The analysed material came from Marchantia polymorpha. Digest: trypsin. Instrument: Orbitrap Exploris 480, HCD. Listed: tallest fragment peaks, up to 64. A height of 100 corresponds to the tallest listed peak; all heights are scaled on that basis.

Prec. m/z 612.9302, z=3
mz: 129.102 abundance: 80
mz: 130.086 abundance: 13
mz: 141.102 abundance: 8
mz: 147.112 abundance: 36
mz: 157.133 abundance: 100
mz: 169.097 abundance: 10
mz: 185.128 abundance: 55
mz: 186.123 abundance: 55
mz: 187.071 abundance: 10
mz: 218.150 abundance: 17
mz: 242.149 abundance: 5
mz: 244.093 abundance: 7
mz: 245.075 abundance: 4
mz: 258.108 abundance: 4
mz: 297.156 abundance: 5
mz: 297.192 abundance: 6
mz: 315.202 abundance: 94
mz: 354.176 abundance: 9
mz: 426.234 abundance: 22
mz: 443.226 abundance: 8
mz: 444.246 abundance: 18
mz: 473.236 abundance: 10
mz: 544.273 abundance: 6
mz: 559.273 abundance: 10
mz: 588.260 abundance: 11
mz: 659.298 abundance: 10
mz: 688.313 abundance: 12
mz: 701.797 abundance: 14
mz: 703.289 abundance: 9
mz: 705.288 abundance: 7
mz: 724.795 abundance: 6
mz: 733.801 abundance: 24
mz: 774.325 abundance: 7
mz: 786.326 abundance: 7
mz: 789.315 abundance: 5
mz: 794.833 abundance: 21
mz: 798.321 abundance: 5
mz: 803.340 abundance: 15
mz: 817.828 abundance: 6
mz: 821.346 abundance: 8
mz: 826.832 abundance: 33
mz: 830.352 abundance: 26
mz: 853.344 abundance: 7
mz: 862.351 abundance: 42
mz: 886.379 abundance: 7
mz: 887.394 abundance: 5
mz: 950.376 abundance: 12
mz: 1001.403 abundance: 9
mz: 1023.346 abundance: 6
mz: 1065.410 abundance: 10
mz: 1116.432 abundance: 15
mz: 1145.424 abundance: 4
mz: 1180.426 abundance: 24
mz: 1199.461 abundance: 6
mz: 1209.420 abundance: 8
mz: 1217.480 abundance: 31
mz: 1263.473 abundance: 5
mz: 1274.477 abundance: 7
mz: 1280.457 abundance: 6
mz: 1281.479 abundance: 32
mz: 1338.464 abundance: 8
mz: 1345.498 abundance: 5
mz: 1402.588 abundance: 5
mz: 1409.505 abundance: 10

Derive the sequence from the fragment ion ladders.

The precursor's neutral mass is 1835.769 Da, given m/z 612.9302 and charge 3+.

y series, read from the C-terminus, starting from water plus a proton (19.018):
y1 147.112: +128.094 = K
y2 218.150: +71.038 = A
y3 315.202: +97.052 = P
y4 444.246: +129.044 = E
y5 559.273: +115.027 = D
y6 688.313: +129.040 = E
y7 803.340: +115.027 = D
y8 950.376: +147.036 = M(+15.99)
y9 1065.410: +115.034 = D
y10 1180.426: +115.016 = D
y11 1281.479: +101.053 = T
End of the y ladder to MH+: 555.30 = an open gap

b-ion ladder, read starting at the N-terminus, from a single proton (1.007):
b2 185.128: +184.121 = a gap, perhaps A + L/I
b3 242.149: +57.021 = G

Between the cleavages of b 242.149 and y 1281.479, by the precursor mass: 314.16 = a gap, perhaps K + W, or Q + W

Putting the steps together: <gap 184.121>G<gap 314.16>TDDM[+15.9949]DEDEPAK. This is not a full sequence.

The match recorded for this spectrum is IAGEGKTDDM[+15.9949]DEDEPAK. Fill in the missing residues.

IA accounts for the 184.121 gap (calc. 184.121).
EGK accounts for the 314.16 gap (calc. 314.159).
The peptide's calculated mass is 1835.773 Da.

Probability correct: 99%
Peak labels: 147.112 [y1] | 218.150 [y2] | 315.202 [y3] | 444.246 [y4] | 559.273 [y5] | 688.313 [y6] | 803.340 [y7] | 950.376 [y8] | 1065.410 [y9] | 1180.426 [y10] | 1281.479 [y11] | 705.288 [y12++] | 733.801 [y13++] | 798.321 [y14++] | 826.832 [y15++] | 862.351 [y16++] | 185.128 [b2] | 242.149 [b3] | 129.102 [y1-H2O] | 130.086 [y1-NH3] | 297.192 [y3-H2O] | 426.234 [y4-H2O] | 886.379 [y8-CH4SO] | 1001.403 [y9-CH4SO] | 1116.432 [y10-CH4SO] | 1217.480 [y11-CH4SO] | 1263.473 [y11-H2O] | 1402.588 [y13-CH4SO] | 701.797 [y13-CH4SO++] | 724.795 [y13-H2O++] | 789.315 [y14-H2O++] | 794.833 [y15-CH4SO++] | 817.828 [y15-H2O++] | 830.352 [y16-CH4SO++] | 853.344 [y16-H2O++] | 157.133 [a2] | 141.102 [int. PA-CO] | 169.097 [int. PA] | 186.123 [int. GK] | 187.071 [int. GE] | 244.093 [int. GEG] | 245.075 [int. DE] | 258.108 [int. AGE]